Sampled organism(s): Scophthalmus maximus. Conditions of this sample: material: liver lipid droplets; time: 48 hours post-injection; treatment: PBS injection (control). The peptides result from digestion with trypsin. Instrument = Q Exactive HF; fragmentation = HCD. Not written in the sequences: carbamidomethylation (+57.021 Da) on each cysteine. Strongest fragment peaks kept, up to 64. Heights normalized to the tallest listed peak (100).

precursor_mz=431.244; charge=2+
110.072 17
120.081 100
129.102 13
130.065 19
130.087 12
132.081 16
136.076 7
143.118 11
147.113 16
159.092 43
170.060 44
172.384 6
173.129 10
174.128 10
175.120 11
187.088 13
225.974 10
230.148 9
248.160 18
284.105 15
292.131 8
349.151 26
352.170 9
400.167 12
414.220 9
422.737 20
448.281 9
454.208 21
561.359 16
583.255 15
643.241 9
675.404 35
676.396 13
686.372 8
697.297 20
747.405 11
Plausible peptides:
  WNISLTK (confident)
Elemental formula: C40H64N10O11
Calculated monoisotopic mass: 860.4756 Da
Explained intensity: 34%
Backbone bonds with an ion: 5 of 6
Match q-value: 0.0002
Precursor neutral mass: 860.473 Da
Order not fixed by the main ion series: S4-L5
Peaks accounted for:
110.072 17 ?
120.081 100 ?
129.102 13 y1-H2O
130.065 19 ?
130.087 12 y1-NH3
132.081 16 ?
136.076 7 ?
143.118 11 ?
147.113 16 y1
159.092 43 W immonium
170.060 44 ?
172.384 6 ?
173.129 10 ?
174.128 10 ?
175.120 11 ?
187.088 13 ?
225.974 10 ?
230.148 9 y2-H2O
248.160 18 y2
284.105 15 b2-NH3
292.131 8 ?
349.151 26 ?
352.170 9 ?
400.167 12 ?
414.220 9 b3
422.737 20 p-NH3 2+
448.281 9 y4
454.208 21 ?
561.359 16 y5
583.255 15 ?
643.241 9 ?
675.404 35 y6
676.396 13 ?
686.372 8 ?
697.297 20 ?
747.405 11 ?